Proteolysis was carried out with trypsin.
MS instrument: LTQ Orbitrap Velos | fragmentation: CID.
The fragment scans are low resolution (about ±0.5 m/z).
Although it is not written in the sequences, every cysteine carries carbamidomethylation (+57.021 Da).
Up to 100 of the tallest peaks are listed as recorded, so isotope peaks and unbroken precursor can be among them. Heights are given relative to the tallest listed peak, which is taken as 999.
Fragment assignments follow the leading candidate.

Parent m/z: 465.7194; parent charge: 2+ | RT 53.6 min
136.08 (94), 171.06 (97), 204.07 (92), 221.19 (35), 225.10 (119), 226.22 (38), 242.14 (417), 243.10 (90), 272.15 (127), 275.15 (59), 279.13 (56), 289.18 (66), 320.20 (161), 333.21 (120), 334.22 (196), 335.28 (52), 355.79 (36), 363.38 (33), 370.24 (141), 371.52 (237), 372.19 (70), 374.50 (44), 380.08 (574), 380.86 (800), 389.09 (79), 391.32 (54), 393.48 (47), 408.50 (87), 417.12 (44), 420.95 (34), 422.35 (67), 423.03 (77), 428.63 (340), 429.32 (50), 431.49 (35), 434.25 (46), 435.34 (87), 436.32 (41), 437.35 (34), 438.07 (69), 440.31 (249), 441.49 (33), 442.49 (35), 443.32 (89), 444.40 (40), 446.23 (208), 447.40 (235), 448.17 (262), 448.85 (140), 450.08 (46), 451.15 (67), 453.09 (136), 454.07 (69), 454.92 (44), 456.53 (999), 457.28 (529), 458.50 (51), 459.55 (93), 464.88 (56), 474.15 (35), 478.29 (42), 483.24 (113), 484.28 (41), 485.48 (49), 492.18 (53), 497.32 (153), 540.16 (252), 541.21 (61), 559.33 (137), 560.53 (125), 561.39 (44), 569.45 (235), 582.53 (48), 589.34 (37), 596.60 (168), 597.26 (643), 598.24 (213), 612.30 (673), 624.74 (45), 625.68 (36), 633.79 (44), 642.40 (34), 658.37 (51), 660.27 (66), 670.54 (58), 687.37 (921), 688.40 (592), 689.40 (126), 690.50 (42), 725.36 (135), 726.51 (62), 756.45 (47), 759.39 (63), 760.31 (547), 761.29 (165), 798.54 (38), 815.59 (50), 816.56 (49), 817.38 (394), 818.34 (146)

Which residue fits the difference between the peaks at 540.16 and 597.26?
Delta = 57.10; match: glycine (G) (residue mass 57.02).

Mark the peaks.
y3+ +YDR = 453.09; y4+ +S = 540.16; y5+ +G = 597.26; y6+ +Y = 760.31; y6++ = 380.86; y7+ +G = 817.38; b2+ +LG = 171.06; b3+ +Y = 334.22; b4+ +G = 391.32; b5+ +S = 478.29; b7+ +YD = 756.45; y2-H2O+ = 272.15; precursor-H2O++ = 456.53; imm Y = 136.08; y4+ iso1 = 541.21; y5+ iso1 = 598.24; y6+ iso1 = 761.29; y7+ iso1 = 818.34

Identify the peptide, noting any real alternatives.
LGYGSYDR
Confidence: confident, 99%

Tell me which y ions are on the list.
y3, y4, y5, y6 and y7.

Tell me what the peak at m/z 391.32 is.
You are looking at b4+ at m/z 391.32, which corresponds to the first 4 residues (LGYG), charge 1+.

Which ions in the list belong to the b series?
b2, b3, b4, b5 and b7.

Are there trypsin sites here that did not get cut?
None.